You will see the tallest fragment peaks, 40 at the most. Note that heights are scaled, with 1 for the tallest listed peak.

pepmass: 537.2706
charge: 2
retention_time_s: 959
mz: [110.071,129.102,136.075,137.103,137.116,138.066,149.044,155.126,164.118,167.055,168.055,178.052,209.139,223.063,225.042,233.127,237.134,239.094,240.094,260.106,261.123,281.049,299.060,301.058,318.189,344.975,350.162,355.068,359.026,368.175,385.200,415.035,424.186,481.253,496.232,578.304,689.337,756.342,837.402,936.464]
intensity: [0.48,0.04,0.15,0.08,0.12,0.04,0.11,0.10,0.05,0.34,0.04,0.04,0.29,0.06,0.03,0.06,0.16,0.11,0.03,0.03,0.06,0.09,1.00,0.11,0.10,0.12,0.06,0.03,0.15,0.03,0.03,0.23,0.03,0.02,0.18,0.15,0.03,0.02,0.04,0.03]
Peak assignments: 110.071 (imm. H), 136.075 (imm. Y), 137.116 (y1-H2O), 155.126 (y1), 209.139 (a2), 237.134 (b2), 318.189 (y2), 350.162 (b3-H2O), 368.175 (b3), 424.186 (internal PYY), 481.253 (y3), 496.232 (b4), 578.304 (y4), 689.337 (y5-NH3), 756.342 (b6), 837.402 (y6), 936.464 (y7)
Peptide call: HVMQPYYK[Label:13C(6)15N(2)] (confidence 0.99)
Formula: C44[13C]6H72N10[15N]2O12S
Calculated monoisotopic mass: 1072.5255 Da
Precursor error: +1.0 ppm
Share of listed intensity explained: 41%

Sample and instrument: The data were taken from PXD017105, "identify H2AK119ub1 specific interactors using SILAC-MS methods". Material from Homo sapiens was analysed. Recorded for this sample: strain: HEK293T; material: nuclear extract pull-down; extract: mononucleosome pull-down, in-gel digest; bait: H2AK119ub1 mononucleosome and unmodified H2A mononucleosome mixed. Enzyme: trypsin. For these measurements the instrument was Q Exactive and fragmentation was done by HCD.